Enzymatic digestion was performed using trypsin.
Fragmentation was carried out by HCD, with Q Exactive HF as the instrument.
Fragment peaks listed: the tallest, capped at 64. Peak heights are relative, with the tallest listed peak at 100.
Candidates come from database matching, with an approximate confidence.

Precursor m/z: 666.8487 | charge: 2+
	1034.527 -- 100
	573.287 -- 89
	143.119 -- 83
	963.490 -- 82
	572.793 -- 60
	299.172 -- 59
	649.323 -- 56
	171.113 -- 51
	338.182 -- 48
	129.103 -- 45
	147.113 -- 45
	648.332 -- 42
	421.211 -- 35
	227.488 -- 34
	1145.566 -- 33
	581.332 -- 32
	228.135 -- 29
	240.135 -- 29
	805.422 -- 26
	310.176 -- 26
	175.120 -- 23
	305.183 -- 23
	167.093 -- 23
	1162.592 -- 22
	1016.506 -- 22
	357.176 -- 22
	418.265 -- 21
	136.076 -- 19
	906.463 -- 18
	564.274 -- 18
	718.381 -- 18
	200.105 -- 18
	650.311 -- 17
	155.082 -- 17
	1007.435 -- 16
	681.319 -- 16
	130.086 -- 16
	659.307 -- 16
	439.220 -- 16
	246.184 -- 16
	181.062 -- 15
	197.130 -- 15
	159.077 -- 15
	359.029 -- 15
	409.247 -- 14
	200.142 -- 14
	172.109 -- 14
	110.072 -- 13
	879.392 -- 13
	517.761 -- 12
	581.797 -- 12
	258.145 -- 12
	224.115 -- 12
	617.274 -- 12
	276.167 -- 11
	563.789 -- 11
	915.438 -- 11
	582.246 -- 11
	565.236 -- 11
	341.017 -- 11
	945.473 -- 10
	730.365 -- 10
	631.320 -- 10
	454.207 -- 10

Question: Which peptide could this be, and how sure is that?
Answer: AVQAGTSHYLGTK (prob. 0.99)

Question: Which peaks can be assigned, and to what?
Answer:
| m/z | ion |
|---|---|
| 147.113 | y1 |
| 305.183 | y3 |
| 418.265 | y4 |
| 581.332 | y5 |
| 718.381 | y6 |
| 805.422 | y7 |
| 906.463 | y8 |
| 963.490 | y9 |
| 1034.527 | y10 |
| 517.761 | y10^2 |
| 1162.592 | y11 |
| 581.797 | y11^2 |
| 631.320 | y12^2 |
| 171.113 | b2 |
| 299.172 | b3 |
| 915.438 | b9 |
| 129.103 | y1-18 |
| 130.086 | y1-17 |
| 945.473 | y9-18 |
| 1016.506 | y10-18 |
| 1145.566 | y11-17 |
| 572.793 | y11-18^2 |
| 573.287 | y11-17^2 |
| 143.119 | a2 |
| 159.077 | GT internal |
| 172.109 | QA-28 internal |
| 200.105 | QA internal |
| 200.142 | VQ-28 internal |
| 228.135 | VQ internal |
| 110.072 | immonium H |
| 136.076 | immonium Y |

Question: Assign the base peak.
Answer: m/z 1034.527 is due to y10, that is, the last 10 residues (AGTSHYLGTK), charge 1+.

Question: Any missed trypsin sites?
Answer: Missed cleavages: none.